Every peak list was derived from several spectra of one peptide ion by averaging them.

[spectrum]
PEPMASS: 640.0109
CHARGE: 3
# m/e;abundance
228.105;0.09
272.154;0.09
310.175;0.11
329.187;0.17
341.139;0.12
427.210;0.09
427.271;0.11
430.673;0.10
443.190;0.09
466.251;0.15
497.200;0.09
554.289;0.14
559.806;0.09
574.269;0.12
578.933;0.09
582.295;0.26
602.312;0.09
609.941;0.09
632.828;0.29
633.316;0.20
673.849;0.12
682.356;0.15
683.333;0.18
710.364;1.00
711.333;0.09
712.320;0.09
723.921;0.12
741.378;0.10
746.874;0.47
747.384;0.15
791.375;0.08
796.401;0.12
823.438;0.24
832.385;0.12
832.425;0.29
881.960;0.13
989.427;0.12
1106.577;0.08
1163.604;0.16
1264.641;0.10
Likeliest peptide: GVVAVEVTGGPEIPFHPGR
Estimated probability: 0.99
Alternative assignments: -
Modified residues: none
Calculated mass: 1917.0108 Da
Share of listed intensity explained: 55%
Cleavages seen: 10 of 18
Peak annotations: y3 329.187, y4 466.251, y6 710.364, y7 823.438, y10 1106.577, y11 1163.604, y11++ 582.295, y12 1264.641, y12++ 632.828, y13++ 682.356, y14++ 746.874, y15++ 796.401, y13-NH3++ 673.849, int GGPE 341.139, y14++ isotope 747.384

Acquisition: Species of origin: Zea mays. Fragmentation method: CID.